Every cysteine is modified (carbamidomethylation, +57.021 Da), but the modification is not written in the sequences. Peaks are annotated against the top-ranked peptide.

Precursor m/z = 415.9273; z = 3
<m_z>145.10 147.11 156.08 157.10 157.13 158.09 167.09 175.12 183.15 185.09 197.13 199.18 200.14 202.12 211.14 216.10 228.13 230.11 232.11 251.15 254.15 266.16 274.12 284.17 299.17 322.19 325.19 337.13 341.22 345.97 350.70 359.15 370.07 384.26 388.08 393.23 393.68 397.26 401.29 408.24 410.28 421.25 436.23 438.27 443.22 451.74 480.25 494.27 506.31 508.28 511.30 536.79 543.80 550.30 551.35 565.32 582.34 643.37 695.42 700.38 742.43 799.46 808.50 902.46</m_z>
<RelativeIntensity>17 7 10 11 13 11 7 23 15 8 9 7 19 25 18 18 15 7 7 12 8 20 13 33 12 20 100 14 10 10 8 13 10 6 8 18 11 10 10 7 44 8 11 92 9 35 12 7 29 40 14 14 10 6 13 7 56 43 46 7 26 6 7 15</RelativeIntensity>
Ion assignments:
y1 147.11
a2 183.15
b2 211.14
y2-H2O 266.16
y2 284.17
int IAN 299.17
b3 325.19
int LNI 341.22
y3 397.26
a4 410.28
b4-NH3 421.25
int ANIH 436.23
b4 438.27
y4-NH3 494.27
y4 511.30
b5 551.35
y5 582.34
y6 695.42
y7 808.50
Best hit: PLNIIIANIHK (secure, 99%)
PTMs: none; Formula: C58H100N16O14; Explained intensity: 45%; Bond coverage: 9 of 10; Order not fixed by the main ion series: P1-L2

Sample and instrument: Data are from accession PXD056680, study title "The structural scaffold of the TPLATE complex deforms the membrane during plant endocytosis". Sample source (organism): Arabidopsis thaliana. The study determines the structure and flexibility of the plant TPLATE endocytic complex by integrative structural approaches including crosslinking mass spectrometry. The enzyme used for digestion was trypsin.